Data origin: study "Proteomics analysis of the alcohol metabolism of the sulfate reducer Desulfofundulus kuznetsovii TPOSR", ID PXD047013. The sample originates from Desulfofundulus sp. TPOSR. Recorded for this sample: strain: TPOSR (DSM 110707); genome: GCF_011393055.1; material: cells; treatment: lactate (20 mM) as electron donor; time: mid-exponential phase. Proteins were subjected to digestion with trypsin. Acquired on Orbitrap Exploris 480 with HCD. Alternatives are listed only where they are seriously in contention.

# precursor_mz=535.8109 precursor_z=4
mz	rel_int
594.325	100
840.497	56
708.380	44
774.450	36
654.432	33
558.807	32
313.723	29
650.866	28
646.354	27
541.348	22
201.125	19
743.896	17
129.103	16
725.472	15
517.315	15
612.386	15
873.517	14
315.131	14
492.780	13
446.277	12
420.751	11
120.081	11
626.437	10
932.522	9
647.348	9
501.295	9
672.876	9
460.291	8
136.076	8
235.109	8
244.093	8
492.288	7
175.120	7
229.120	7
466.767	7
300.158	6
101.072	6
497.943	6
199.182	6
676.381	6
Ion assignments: 175.120 y1 +R, 446.277 y4 +GIT, 517.315 y5 +A, 646.354 y6 +E, 774.450 y7 +K, 873.517 y8 +V, 501.295 y9^2 +Q, 558.807 y10^2 +D, 594.325 y11^2 +A, 650.866 y12^2 +I, 708.380 y13^2 +D, 743.896 y14^2 +A, 676.381 y19^3, 541.348 b5, 654.432 b6 +L, 725.472 b7 +A, 840.497 b8 +D, 420.751 b8^2, 492.288 y9-H2O^2, 492.780 y9-NH3^2, 199.182 a2, 626.437 a6, 201.125 int(DI-CO), 229.120 int(DI), 244.093 int(DQ), 300.158 int(LAD), 315.131 int(ADQ), 101.072 immonium Q
Ranked matches:
* LLRGTLADIADQVKEAGITR (confidence 99%)
Elemental formula: C92H162N28O30